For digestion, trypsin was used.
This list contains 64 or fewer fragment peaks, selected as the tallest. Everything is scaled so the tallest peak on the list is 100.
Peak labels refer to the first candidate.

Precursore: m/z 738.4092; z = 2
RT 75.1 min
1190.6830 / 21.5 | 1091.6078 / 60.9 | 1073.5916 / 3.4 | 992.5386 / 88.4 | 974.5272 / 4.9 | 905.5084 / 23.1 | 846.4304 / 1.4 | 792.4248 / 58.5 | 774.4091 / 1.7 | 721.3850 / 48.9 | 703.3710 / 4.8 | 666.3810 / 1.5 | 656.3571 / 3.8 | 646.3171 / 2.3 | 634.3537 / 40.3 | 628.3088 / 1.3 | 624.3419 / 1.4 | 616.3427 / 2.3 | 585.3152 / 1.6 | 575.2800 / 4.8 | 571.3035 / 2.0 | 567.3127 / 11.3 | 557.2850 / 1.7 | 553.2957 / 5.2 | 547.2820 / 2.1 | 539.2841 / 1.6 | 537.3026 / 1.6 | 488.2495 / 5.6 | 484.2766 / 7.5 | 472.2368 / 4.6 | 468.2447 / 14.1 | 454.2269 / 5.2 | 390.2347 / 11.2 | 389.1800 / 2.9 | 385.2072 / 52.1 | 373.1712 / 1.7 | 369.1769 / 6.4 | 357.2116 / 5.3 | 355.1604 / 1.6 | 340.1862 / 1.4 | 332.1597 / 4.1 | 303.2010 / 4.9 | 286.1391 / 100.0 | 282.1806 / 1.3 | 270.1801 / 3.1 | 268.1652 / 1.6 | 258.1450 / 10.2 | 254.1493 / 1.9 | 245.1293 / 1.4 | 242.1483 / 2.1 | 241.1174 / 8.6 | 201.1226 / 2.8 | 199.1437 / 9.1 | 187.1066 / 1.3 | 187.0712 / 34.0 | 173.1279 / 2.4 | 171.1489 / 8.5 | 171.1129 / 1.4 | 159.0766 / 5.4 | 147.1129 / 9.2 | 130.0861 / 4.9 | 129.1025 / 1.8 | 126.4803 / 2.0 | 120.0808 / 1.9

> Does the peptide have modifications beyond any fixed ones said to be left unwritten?
No modifications to list.

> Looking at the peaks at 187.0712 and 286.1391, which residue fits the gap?
Spacing 99.0679 -> valine (V), residue mass 99.0684.

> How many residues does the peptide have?
It has 15 residues.

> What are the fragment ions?
147.11 = y1+, 303.20 = y3+, 390.23 = y4+, 537.30 = y5+, 634.35 = y6+, 721.39 = y7+, 792.42 = y8+, 905.51 = y9+, 992.54 = y10+, 1091.61 = y11+, 1190.68 = y12+, 187.07 = b2+, 286.14 = b3+, 385.21 = b4+, 484.28 = b5+, 571.30 = b6+, 129.10 = y1-H2O+, 130.09 = y1-NH3+, 616.34 = y6-H2O+, 703.37 = y7-H2O+, 774.41 = y8-H2O+, 974.53 = y10-H2O+, 1073.59 = y11-H2O+, 553.30 = b6-H2O+, 666.38 = b7-H2O+, 159.08 = a2+, 258.15 = a3+, 357.21 = a4+, 171.11 = internal-AV, 171.15 = internal-VV-CO, 173.13 = internal-SL-CO, 187.11 = internal-VS, 199.14 = internal-VV, 201.12 = internal-SL, 245.13 = internal-PF, 270.18 = internal-AVV, 332.16 = internal-SPF, 389.18 = internal-PFSG, 488.25 = internal-PFSGV, 120.08 = Imm-F

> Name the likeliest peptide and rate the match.
1. DAVVVSLASPFSGVK (0.99)

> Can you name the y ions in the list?
y1, y3, y4, y5, y6, y7, y8, y9, y10, y11 and y12.